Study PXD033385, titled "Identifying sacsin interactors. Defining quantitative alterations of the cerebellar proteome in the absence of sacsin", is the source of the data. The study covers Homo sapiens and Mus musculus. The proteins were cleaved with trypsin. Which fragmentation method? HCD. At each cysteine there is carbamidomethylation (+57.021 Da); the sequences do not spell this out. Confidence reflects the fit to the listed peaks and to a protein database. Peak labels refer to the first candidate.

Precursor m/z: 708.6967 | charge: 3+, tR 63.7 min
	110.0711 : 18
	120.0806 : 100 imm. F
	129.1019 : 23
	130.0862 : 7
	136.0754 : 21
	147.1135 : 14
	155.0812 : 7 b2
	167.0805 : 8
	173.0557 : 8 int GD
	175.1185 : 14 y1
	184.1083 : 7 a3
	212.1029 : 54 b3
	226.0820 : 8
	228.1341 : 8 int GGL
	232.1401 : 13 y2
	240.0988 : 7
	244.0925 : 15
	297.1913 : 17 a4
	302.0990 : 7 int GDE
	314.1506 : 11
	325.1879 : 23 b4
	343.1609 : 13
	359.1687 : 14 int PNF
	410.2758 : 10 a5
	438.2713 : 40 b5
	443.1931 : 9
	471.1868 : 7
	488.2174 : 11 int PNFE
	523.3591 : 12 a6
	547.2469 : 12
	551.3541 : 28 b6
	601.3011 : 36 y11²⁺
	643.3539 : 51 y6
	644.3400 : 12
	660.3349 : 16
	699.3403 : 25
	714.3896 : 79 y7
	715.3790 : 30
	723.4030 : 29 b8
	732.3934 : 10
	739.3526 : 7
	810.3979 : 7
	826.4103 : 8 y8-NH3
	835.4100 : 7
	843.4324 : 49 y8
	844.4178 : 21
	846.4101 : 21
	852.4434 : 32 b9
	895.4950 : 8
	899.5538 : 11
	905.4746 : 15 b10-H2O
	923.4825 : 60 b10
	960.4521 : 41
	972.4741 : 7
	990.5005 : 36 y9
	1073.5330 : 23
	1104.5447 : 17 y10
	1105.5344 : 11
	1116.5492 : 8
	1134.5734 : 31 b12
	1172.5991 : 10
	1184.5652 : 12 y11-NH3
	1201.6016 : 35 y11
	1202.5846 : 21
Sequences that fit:
- PGGLLLGDEAPNFEANT(-h2o)TIGR, 45%
- PGGLLLGDEAPNFEANTT(-h2o)IGR, 45%
Positional isomers that this scan does not fully resolve.
Protein match: Peroxiredoxin-6 (Prdx6, O08709)
Location: 2-22
Protein's organism: Mus musculus
Observed mass: 2123.068 Da